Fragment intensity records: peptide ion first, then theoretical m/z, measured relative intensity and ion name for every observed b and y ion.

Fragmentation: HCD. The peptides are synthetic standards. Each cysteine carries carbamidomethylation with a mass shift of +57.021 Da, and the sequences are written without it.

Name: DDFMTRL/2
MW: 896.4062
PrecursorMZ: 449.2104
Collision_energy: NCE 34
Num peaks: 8
132.102 21 y1
231.061 28 b2
288.203 8 y2
378.130 5 b3
389.251 69 y3
520.291 100 y4
667.360 58 y5
782.387 3 y6

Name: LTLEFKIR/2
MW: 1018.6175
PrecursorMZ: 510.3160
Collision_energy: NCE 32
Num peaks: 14
175.119 12 y1
215.139 41 b2
282.187 4 y4^2
288.203 8 y2
328.223 1 b3
346.708 6 y5^2
403.250 47 y6^2
416.298 15 y3
453.774 51 y7^2
457.266 2 b4
563.366 63 y4
692.409 84 y5
805.493 100 y6
906.541 36 y7

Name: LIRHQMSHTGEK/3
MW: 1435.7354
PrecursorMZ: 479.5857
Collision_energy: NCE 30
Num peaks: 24
147.113 61 y1
260.671 9 b4^2
286.145 9 y5^2
324.701 87 b5^2
329.661 7 y6^2
333.177 29 y3
383.277 27 b3
390.221 8 b6^2
433.737 8 b7^2
434.225 56 y4
502.266 20 b8^2
520.335 84 b4
527.740 11 y9^2
552.790 13 b9^2
571.283 29 y5
581.301 32 b10^2
605.791 100 y10^2
645.822 80 b11^2
648.394 28 b5
658.315 80 y6
662.333 67 y11^2
779.435 11 b6
789.356 40 y7
866.466 27 b7

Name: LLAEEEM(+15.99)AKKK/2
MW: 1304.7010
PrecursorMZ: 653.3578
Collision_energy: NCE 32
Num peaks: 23
147.113 18 y1
227.175 94 b2
275.208 19 y2
298.213 21 b3
403.303 8 y3
427.255 7 b4
440.234 4 y7^2
474.340 8 y4
504.755 13 y8^2
540.274 80 y9^2
556.298 4 b5
580.305 2 b10^2
596.816 52 y10^2
685.340 2 b6
750.418 17 y6
832.376 2 b7
879.460 30 y7
903.413 3 b8
1008.503 33 y8
1031.508 3 b9
1079.540 100 y9
1159.603 6 b10
1192.624 7 y10

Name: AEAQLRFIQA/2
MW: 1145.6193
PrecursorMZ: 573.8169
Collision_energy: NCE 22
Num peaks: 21
201.087 44 b2
218.114 48 y2
272.124 11 b3
331.198 6 y3
400.183 9 b4
408.722 6 b7^2
438.259 2 y7^2
465.264 22 b8^2
473.777 24 y8^2
478.266 4 y4
513.267 7 b5
529.293 90 b9^2
538.298 1 y9^2
634.367 17 y5
669.368 14 b6
747.451 19 y6
816.436 17 b7
875.510 12 y7
929.520 100 b8
946.547 28 y8
1057.579 2 b9

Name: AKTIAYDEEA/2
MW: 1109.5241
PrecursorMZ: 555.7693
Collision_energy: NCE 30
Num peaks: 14
200.139 55 b2
219.098 42 y2
301.187 15 b3
348.140 11 y3
382.203 6 b7^2
414.271 53 b4
463.167 9 y4
485.308 57 b5
626.230 15 y5
648.372 60 b6
697.268 11 y6
763.398 62 b7
892.441 100 b8
1021.484 40 b9